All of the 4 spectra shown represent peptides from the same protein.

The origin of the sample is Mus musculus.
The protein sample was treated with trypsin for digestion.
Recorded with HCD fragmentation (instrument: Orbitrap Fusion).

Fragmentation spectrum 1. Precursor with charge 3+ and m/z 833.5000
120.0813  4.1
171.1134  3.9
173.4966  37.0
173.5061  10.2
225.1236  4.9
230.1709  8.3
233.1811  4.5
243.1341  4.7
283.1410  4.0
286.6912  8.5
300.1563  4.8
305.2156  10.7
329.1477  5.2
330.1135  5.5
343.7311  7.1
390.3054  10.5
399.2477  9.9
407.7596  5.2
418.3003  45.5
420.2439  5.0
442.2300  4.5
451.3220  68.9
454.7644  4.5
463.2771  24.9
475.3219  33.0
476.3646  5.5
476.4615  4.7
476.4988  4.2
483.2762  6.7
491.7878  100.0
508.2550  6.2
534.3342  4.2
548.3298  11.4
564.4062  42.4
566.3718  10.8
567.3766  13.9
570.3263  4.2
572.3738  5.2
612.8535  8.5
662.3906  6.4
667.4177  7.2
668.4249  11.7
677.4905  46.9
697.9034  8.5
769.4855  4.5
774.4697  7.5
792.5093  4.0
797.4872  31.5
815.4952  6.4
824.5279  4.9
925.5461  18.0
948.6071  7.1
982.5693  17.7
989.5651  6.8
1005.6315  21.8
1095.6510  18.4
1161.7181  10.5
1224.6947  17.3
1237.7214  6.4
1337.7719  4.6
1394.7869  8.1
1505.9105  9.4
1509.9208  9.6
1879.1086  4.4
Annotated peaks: 451.32 [y1 +K[TMTpro]], 564.41 [y2 +L], 677.49 [y3 +L], 948.61 [y6 +DGV], 1005.63 [y7 +G], 1161.72 [y9 +GV], 418.30 [b1 +[TMTpro]-L], 475.32 [b2 +G], 572.37 [b3 +P], 797.49 [b5 +PQ], 925.55 [b6 +Q], 982.57 [b7 +G], 1095.65 [b8 +L], 1224.69 [b9 +E], 1337.77 [b10 +L], 390.31 [a1], 171.11 [GL internal], 225.12 [LE-H2O internal], 243.13 [LE internal], 300.16 [GLE internal], 329.15 [GVGD internal], 508.26 [PPQQG internal], 305.22 [cleaved tag]
Peptide call: [TMTpro]-LGPPQQGLELGVGDGVLLK[TMTpro]
Posterior probability: 99%
Other possibilities: none

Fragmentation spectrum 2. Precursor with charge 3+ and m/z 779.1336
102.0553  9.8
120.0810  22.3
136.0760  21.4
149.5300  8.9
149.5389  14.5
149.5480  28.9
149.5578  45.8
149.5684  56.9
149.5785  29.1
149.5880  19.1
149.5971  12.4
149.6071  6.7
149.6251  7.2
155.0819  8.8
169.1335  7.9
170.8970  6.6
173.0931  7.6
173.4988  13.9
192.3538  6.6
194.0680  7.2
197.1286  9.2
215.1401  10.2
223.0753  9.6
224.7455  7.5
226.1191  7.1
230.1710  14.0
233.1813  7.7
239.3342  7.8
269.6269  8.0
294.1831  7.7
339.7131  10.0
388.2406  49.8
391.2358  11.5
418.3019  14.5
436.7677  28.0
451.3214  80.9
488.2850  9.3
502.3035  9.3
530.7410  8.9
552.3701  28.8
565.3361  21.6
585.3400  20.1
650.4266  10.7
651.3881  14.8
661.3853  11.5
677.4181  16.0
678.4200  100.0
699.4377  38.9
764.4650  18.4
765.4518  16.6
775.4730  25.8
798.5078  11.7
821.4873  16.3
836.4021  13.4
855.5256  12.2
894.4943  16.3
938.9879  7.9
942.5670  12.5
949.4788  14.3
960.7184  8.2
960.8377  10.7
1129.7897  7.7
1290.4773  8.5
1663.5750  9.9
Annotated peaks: 451.32 [y1 +K[TMTpro]], 552.37 [y2 +T], 699.44 [y3 +F], 798.51 [y4 +V], 855.53 [y5 +G], 942.57 [y6 +S], 418.30 [b1 +[TMTpro]-L], 565.34 [b2 +M[Oxidation]], 678.42 [b3 +L], 775.47 [b4 +P], 650.43 [a3], 502.30 [PPPPL internal], 120.08 [immonium F]
Peptide call: [TMTpro]-LM[Oxidation]LPPPPLTISGVFTK[TMTpro]
Posterior probability: 99%
Other possibilities: none

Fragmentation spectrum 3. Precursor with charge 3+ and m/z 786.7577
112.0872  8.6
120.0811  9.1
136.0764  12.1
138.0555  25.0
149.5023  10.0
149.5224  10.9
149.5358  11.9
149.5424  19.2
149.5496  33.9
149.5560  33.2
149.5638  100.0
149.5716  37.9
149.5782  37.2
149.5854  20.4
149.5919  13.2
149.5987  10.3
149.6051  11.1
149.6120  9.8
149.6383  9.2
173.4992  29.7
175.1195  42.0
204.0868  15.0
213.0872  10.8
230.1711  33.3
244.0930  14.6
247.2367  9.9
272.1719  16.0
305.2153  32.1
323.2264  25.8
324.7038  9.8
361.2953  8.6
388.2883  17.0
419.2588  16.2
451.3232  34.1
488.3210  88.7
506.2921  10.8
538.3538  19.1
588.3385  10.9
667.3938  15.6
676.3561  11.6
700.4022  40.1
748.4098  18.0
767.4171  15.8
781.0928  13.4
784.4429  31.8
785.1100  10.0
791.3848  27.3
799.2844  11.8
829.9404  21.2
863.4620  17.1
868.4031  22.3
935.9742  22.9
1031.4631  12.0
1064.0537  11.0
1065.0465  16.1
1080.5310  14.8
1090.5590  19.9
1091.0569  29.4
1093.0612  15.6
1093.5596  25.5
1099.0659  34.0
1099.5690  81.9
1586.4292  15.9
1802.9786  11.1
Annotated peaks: 175.12 [y1 +R], 488.32 [y4 +IIS], 700.40 [y6 +PD], 863.46 [y7 +Y], 784.44 [y11^2], 419.26 [b1 +[TMTpro]-N], 676.36 [b3 +QE], 791.38 [b4 +D], 748.41 [b8^2], 829.94 [b9^2 +Y], 935.97 [b11^2 +PD], 781.09 [p-NH3^3], 112.09 [immonium R-NH3], 136.08 [immonium Y], 305.22 [cleaved tag]
Peptide call: [TMTpro]-NQEDNTGK[TMTpro]YPDIISR
Posterior probability: 99%
Other possibilities: none

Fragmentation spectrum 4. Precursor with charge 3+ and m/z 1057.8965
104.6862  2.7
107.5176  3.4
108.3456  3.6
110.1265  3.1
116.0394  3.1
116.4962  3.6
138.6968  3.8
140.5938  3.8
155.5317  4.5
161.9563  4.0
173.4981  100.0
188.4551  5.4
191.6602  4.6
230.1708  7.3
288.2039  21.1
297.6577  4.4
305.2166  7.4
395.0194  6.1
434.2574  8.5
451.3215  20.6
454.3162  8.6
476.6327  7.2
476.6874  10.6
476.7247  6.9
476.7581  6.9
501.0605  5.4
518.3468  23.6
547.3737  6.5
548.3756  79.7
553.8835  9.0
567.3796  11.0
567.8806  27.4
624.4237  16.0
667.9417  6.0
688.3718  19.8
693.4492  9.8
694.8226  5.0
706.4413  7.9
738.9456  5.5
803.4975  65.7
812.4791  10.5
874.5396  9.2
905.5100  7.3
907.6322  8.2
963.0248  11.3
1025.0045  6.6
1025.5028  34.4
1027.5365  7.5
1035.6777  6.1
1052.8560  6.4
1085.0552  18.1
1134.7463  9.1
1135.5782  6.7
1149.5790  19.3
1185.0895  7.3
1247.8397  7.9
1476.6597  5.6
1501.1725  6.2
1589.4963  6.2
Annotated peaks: 451.32 [y1 +K[TMTpro]], 548.38 [y2 +P], 706.44 [y4 +GT], 803.50 [y5 +P], 874.54 [y6 +A], 907.63 [b3 +[TMTpro]-K[TMTpro]VA], 454.32 [b3^2], 1035.68 [b4 +Q], 518.35 [b4^2], 1134.75 [b5 +V], 567.88 [b5^2], 1247.84 [b6 +L], 624.42 [b6^2], 667.94 [b7^2 +S], 812.48 [b9^2 +C[Carbamidomethyl]E], 905.51 [b11^2 +GE], 963.02 [b12^2 +D], 1027.54 [b13^2 +E], 1085.06 [b14^2 +D], 1149.58 [b15^2 +E], 1185.09 [b16^2 +A], 738.95 [b8-H2O^2], 305.22 [cleaved tag]
Peptide call: [TMTpro]-K[TMTpro]VAQVLSC[Carbamidomethyl]EGEDEDEAPGTPK[TMTpro]
Posterior probability: 99%
Other possibilities: none

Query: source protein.
DNA ligase 1 (Lig1, P37913).

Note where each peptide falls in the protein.
KVAQVLSCEGEDEDEAPGTPK (59-79), LGPPQQGLELGVGDGVLLK (336-354), LMLPPPPLTISGVFTK (390-405), NQEDNTGKYPDIISR (588-602).

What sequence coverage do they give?
71 out of 916 residues (8%).